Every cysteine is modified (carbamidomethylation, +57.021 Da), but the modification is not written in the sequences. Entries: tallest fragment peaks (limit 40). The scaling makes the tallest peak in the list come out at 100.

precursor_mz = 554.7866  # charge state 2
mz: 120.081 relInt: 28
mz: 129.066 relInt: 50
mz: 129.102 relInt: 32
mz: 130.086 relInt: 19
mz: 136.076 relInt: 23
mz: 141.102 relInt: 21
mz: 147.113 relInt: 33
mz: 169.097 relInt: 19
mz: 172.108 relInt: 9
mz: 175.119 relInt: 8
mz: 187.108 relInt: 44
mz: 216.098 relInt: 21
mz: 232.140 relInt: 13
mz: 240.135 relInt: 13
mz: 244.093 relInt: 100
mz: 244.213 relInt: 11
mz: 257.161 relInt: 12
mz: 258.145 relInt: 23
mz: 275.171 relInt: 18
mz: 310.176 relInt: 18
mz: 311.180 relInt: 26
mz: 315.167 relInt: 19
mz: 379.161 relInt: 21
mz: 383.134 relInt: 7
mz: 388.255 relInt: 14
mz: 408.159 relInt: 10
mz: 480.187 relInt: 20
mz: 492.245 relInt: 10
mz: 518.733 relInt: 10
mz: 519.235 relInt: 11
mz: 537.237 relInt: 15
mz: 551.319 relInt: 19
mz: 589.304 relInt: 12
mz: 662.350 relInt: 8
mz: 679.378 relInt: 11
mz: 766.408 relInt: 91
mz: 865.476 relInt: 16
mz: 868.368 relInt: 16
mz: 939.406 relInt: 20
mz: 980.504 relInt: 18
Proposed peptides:
- GADVSQYLQK, probability 99%
PTMs: none | Monoisotopic mass: 1107.5560 Da | Mass error: +2.4 ppm | Matched intensity: 70% | Species: Entamoeba histolytica | Precursor neutral mass: 1107.559 Da | Order not shown by the fragments: G1-A2
Fragment assignments:
m/z 129.066: b2
m/z 129.102: y1-H2O
m/z 130.086: y1-NH3
m/z 136.076: imm. Y
m/z 147.113: y1
m/z 169.097: VS-H2O internal
m/z 187.108: VS internal
m/z 216.098: a3
m/z 244.093: b3
m/z 257.161: y2-H2O
m/z 258.145: y2-NH3
m/z 275.171: y2
m/z 315.167: VSQ internal
m/z 379.161: SQY internal
m/z 388.255: y3
m/z 492.245: SQYL internal
m/z 551.319: y4
m/z 662.350: y5-NH3
m/z 679.378: y5
m/z 766.408: y6
m/z 865.476: y7
m/z 980.504: y8

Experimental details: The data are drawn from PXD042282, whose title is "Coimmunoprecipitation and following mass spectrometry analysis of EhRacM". The specimen is from Entamoeba histolytica HM-1:IMSS. The study asks which proteins bind the Rho small GTPase EhRacM, a negative regulator of macropinocytosis in Entamoeba histolytica. HA-tagged EhRacM and an empty HA vector (mock) were expressed in trophozoites, crosslinked, and immunoprecipitated with anti-HA. Three independent co-IP pairs were analysed by shotgun proteomics. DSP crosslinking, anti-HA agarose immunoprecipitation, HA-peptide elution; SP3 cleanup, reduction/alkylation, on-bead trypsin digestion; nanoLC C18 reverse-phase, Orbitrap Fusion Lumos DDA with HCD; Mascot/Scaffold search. Conditions of this sample: strain: HM-1:IMSS; material: trophozoites; genotype: HA-EhRacM overexpression; treatment: DSP crosslinking; medium: BIS medium; extract: anti-HA co-immunoprecipitation eluate. Cleavage enzyme: trypsin. Run on Orbitrap Fusion Lumos.